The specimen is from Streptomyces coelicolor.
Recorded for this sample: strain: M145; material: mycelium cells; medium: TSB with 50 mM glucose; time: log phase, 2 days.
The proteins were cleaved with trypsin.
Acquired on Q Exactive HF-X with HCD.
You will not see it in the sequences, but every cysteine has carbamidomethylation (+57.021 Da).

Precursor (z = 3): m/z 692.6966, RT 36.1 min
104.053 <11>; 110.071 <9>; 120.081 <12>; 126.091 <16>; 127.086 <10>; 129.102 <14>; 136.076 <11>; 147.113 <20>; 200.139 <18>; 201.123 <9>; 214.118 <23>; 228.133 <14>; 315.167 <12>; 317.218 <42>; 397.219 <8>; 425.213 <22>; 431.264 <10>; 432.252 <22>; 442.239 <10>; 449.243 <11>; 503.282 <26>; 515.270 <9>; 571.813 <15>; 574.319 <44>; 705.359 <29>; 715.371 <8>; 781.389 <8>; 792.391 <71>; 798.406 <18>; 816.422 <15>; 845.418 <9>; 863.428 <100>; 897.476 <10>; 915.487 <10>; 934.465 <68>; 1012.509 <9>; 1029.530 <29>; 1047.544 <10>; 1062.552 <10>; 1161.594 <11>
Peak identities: 147.113 y1 +K | 317.218 y3 +GL | 503.282 y5 +AD | 574.319 y6 +A | 705.359 y7 +M | 792.391 y8 +S | 863.428 y9 +A | 934.465 y10 +A | 1047.544 y11 +L | 1161.594 y12 +N | 214.118 b3 +GGV | 442.239 b5 +GK[+43.0058] | 715.371 b8 +SSV | 816.422 b9 +T | 915.487 b10 +V | 1029.530 b11 +N | 515.270 b11²⁺ | 571.813 b12²⁺ +L | 129.102 y1-H2O | 845.418 y9-H2O | 425.213 b5-NH3 | 798.406 b9-H2O | 897.476 b10-H2O | 449.243 b10-H2O²⁺ | 1012.509 b11-NH3 | 200.139 internal-NL-CO | 201.123 internal-VT | 228.133 internal-NL | 315.167 internal-TVN | 104.053 imm. M
Hits:
1. GGVGK[+43.0058]SSVTVNLAASMAADGLK - 0.80